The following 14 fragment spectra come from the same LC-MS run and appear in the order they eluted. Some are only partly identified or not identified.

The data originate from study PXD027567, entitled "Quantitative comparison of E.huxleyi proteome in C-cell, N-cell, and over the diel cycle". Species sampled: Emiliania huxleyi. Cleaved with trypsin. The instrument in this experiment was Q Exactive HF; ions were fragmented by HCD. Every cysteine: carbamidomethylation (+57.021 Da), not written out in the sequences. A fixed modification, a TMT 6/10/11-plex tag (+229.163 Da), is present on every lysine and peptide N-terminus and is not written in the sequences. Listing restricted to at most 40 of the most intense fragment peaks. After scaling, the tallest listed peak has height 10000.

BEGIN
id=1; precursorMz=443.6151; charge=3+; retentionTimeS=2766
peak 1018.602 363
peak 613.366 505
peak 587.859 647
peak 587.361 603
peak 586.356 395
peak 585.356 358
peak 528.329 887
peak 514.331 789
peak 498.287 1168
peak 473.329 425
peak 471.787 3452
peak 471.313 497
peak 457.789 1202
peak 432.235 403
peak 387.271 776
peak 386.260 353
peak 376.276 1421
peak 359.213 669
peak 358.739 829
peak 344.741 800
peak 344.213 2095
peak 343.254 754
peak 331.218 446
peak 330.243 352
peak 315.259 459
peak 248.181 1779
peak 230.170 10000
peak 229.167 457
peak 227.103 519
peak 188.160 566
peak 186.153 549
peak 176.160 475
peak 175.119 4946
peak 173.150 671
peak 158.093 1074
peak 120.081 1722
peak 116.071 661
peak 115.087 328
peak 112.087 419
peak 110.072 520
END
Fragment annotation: 175.119 y1, 387.271 y3, 613.366 y5, 359.213 b1, 358.739 b2^2+, 471.787 b4^2+, 528.329 b5^2+, 158.093 y1-17, 331.218 a1, 112.087 R-17 immonium, 230.170 whole tag
Best candidate: EKPELVR (confidence 75%)
Neutral mass: 1327.823 Da

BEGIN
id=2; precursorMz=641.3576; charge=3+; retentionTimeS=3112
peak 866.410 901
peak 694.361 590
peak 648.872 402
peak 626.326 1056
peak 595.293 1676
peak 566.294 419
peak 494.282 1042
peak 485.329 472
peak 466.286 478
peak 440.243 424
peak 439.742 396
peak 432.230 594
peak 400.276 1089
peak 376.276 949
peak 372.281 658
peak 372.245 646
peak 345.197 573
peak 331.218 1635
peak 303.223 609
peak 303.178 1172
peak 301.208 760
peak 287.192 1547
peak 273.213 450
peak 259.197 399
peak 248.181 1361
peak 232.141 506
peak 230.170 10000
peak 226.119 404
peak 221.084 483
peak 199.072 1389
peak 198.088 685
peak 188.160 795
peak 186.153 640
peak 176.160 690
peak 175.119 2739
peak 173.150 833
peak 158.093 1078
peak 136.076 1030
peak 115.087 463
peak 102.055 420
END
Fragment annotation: 175.119 y1, 303.178 y3, 626.326 y6, 331.218 b1, 494.282 b2, 648.872 b7^2+, 158.093 y1-17, 303.223 a1, 466.286 a2, 102.055 E immonium, 136.076 Y immonium, 230.170 whole tag
Best candidate: TYPQGYKPPEGAR (confidence 80%)
Neutral mass: 1921.051 Da

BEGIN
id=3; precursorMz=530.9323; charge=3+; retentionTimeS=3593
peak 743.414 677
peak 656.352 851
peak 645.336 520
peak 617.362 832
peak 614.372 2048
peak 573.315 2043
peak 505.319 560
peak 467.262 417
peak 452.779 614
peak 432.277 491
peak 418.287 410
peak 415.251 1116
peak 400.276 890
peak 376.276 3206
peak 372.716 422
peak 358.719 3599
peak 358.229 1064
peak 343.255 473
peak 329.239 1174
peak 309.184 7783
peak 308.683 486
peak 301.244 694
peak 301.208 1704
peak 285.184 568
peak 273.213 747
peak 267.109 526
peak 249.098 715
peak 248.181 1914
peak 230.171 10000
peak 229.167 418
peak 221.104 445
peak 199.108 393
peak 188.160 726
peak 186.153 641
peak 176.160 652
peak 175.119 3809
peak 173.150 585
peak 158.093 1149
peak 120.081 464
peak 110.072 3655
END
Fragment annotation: -
Best candidate: not identified
Neutral mass: 1589.775 Da

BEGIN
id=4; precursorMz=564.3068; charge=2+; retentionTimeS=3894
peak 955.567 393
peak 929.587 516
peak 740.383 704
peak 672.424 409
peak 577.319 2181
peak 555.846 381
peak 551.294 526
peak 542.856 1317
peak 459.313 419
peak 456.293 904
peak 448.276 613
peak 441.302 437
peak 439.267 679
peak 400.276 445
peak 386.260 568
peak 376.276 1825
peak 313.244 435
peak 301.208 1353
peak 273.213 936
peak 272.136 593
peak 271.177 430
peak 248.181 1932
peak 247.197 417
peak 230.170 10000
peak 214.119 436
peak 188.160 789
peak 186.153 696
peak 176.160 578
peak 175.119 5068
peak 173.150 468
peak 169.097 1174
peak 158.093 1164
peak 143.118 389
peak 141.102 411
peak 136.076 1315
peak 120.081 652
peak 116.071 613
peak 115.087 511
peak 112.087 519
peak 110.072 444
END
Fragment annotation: 175.119 y1, 551.294 y4, 301.208 b1, 448.276 b2, 577.319 b3, 740.383 b4, 158.093 y1-17, 272.136 y2-17, 273.213 a1, 112.087 R-17 immonium, 120.081 F immonium, 136.076 Y immonium, 230.170 whole tag
Best candidate: AFEYVNR (confidence 75%)
Neutral mass: 1126.599 Da

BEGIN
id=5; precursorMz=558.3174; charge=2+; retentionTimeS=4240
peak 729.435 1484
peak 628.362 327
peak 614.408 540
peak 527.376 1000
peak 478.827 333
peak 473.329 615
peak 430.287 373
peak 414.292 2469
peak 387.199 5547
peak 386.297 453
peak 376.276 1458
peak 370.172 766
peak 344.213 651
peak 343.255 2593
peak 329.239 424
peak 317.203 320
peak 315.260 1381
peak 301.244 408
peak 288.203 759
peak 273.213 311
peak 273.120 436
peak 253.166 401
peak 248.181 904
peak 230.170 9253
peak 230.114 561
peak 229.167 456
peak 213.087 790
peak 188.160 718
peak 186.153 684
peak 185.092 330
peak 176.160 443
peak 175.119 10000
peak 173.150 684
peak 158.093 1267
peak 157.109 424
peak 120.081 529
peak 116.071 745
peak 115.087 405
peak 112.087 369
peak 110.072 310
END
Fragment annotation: 175.119 y1, 387.199 y3, 343.255 b1, 414.292 b2, 527.376 b3, 614.408 b4, 729.435 b5, 157.109 y1-18, 158.093 y1-17, 273.120 y2-17, 370.172 y3-17, 315.260 a1, 386.297 a2, 185.092 int(DP-28), 213.087 int(DP), 112.087 R-17 immonium, 230.170 whole tag
Best candidate: LALSDPDR (confidence 85%)
Formula: C45[13C]4H83N12[15N]O16; Mass error: +1.5 ppm; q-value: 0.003; From protein: Tentative urea transporter (DUR1, R1E2T4); Residues: 64-71; Neutral mass: 1114.620 Da

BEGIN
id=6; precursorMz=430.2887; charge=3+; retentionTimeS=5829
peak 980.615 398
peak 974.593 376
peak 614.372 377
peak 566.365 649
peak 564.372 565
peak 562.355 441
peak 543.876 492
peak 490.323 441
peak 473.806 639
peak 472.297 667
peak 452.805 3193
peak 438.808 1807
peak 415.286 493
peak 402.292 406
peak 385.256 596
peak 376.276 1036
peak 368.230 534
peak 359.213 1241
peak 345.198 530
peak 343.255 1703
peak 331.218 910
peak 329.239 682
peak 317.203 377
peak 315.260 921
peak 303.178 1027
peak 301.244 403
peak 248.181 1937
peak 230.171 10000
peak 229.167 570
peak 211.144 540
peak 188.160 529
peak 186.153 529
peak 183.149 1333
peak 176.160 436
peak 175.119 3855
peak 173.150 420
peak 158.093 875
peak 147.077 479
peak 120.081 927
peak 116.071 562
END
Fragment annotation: 175.119 y1, 385.256 y3, 473.806 y6^2+, 343.255 b1, 490.323 b2, 452.805 b4^2+, 158.093 y1-17, 368.230 y3-17, 315.260 a1, 562.355 int(FGK), 120.081 F immonium, 230.171 whole tag
Best candidate: LFGKPIR (confidence 65%)
Neutral mass: 1287.844 Da

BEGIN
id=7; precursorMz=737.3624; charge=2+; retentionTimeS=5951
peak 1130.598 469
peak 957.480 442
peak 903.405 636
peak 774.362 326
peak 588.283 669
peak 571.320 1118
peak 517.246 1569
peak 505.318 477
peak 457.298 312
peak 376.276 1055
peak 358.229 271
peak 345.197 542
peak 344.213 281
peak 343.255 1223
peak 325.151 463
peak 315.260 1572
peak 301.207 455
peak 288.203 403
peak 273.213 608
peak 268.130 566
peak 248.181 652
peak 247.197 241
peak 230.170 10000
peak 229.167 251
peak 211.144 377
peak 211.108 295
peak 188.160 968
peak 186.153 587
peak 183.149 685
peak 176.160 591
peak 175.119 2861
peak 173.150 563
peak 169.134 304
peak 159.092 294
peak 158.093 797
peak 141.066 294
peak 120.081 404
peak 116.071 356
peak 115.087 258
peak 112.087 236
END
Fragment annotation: 175.119 y1, 571.320 y5, 957.480 y8, 345.197 b1, 517.246 b3, 588.283 b4, 774.362 b5, 903.405 b6, 158.093 y1-17, 112.087 R-17 immonium, 159.092 W immonium, 230.170 whole tag
Best candidate: DGDAWEPIADR (confidence 85%)
Formula: C61[13C]4H97N16[15N]O22; Mass error: +0.3 ppm; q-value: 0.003; From protein: Uncharacterized protein (EHUX00137_LOCUS26901, A0A7S3SU44); Residues: 199-209; Neutral mass: 1472.710 Da

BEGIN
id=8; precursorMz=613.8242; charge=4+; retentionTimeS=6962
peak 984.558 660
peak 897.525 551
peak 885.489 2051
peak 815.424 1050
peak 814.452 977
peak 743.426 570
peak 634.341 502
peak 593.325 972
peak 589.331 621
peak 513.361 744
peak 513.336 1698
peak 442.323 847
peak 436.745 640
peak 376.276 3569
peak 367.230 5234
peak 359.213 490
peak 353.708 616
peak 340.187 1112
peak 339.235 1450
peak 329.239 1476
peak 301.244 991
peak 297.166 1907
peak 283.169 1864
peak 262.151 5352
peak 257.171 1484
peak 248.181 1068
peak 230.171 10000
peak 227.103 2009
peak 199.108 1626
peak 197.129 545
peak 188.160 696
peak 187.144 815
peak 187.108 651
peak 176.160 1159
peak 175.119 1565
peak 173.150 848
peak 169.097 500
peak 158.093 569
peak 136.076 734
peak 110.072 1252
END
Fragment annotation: -
Best candidate: unidentified
Neutral mass: 2451.268 Da

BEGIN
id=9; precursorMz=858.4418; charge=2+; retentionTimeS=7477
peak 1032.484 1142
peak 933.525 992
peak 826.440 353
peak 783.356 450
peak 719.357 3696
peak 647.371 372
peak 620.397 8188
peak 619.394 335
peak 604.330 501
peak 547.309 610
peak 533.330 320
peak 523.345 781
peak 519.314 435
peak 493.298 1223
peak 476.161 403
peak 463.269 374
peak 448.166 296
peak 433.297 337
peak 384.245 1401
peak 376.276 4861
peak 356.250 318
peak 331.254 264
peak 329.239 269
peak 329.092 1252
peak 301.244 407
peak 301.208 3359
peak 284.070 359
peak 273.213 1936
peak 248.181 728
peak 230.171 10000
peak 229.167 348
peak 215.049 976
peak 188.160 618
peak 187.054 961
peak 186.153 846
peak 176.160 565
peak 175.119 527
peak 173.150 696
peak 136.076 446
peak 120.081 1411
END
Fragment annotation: 376.276 y1, 523.345 y2, 620.397 y3, 933.525 y6, 301.208 b1, 783.356 b5, 384.245 b2-64, 547.309 b3-64, 604.330 b4-64, 719.357 b5-64, 1032.484 b8-64, 273.213 a1, 826.440 prec-64^2+, 120.081 F immonium, 136.076 Y immonium, 230.171 whole tag
Best candidate: AM(ox)YGDPTDPFK (confidence 55%)
Neutral mass: 1714.869 Da

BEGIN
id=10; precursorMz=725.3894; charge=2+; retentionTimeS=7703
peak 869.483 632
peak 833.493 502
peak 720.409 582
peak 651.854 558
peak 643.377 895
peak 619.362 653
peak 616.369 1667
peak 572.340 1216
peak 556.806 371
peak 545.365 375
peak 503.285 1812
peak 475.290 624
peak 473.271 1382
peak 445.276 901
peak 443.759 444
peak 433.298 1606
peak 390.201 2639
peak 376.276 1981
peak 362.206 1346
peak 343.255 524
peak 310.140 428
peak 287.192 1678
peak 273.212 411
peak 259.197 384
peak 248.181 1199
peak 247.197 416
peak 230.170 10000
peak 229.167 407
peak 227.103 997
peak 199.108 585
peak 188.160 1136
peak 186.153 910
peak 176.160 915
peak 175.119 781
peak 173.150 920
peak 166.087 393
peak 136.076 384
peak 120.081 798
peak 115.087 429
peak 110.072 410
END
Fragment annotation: 166.087 y1, 287.192 b1, 473.271 b2, 572.340 b3, 643.377 b4, 443.759 b6^2+, 556.806 b8^2+, 869.483 b6-17, 259.197 a1, 445.276 a2, 120.081 F immonium, 230.170 whole tag
Best candidate: GWVASRPETAF (confidence 90%)
Formula: C64[13C]4H101N16[15N]O18; Mass error: +1.9 ppm; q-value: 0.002; Neutral mass: 1448.764 Da

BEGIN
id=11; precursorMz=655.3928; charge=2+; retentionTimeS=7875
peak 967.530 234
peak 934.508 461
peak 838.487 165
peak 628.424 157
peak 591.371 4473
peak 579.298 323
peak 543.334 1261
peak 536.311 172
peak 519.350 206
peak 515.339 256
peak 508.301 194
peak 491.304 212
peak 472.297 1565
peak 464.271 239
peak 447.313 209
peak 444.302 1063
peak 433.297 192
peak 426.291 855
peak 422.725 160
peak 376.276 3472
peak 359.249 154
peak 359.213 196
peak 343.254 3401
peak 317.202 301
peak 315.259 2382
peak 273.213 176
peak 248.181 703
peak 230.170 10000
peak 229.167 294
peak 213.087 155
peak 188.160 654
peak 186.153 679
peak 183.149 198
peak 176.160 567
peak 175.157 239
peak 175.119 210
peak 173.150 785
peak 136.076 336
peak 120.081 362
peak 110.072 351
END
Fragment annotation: 376.276 y1, 491.304 y2, 838.487 y5, 967.530 y6, 343.254 b1, 472.297 b2, 543.334 b3, 934.508 b6, 359.249 y1-17, 315.259 a1, 444.302 a2, 515.339 a3, 136.076 Y immonium, 230.170 whole tag
Best candidate: LEAIYDK (confidence 70%)
Neutral mass: 1308.771 Da

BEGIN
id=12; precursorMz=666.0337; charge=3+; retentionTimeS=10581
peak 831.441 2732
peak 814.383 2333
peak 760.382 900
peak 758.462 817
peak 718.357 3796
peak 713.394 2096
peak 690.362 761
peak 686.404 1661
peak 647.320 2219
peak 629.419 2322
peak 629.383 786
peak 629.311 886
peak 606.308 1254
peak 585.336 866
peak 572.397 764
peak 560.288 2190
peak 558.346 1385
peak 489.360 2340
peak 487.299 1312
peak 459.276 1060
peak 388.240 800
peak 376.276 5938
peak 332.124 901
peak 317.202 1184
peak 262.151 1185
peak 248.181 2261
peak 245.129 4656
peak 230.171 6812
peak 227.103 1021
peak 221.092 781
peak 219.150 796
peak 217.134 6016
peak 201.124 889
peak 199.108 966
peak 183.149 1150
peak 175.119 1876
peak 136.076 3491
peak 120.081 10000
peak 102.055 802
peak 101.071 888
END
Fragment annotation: -
Best candidate: none found
Neutral mass: 1995.079 Da

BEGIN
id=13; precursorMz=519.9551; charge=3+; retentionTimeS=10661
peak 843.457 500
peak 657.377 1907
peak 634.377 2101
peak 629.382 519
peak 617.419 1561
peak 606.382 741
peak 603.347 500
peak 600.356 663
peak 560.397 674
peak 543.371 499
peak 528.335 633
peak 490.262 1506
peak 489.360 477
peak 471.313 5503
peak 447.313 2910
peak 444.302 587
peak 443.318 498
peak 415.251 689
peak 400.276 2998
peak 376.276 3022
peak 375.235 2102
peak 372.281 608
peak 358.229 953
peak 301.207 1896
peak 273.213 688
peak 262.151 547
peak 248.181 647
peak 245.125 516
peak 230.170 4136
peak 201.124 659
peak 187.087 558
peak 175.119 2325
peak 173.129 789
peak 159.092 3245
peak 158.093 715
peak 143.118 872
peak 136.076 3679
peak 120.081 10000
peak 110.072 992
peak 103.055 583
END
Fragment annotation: 175.119 y1, 262.151 y2, 375.235 y3, 490.262 y4, 603.347 y5, 301.207 b1, 400.276 b2, 471.313 b3, 634.377 b4, 158.093 y1-17, 245.125 y2-17, 273.213 a1, 372.281 a2, 443.318 a3, 606.382 a4, 173.129 int(SL-28), 201.124 int(SL), 120.081 F immonium, 136.076 Y immonium, 230.170 whole tag
Best candidate: AVAYFSSLDLSR (confidence 99%)
Formula: C68[13C]4H113N16[15N]O21; Mass error: +2.1 ppm; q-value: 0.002; Neutral mass: 1556.843 Da
Probably co-isolated: QLGEWVGLAK (3+, m/z 520.32): 376.276 y1, 447.313 y2, 528.335 b3, 560.397 y3, 617.419 y4, 657.377 b4, 843.457 b5

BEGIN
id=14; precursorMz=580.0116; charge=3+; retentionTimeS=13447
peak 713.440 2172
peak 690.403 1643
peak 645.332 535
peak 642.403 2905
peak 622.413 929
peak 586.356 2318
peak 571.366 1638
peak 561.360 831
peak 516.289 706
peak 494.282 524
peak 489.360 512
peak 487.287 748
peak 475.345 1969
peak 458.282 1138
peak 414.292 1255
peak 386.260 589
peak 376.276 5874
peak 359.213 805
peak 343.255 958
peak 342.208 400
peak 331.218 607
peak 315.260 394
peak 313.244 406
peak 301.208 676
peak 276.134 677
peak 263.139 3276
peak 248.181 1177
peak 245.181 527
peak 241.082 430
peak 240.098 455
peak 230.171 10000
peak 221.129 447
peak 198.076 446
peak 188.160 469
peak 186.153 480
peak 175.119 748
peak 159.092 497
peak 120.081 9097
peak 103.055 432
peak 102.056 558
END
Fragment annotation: -
Best candidate: not identified
Neutral mass: 1737.013 Da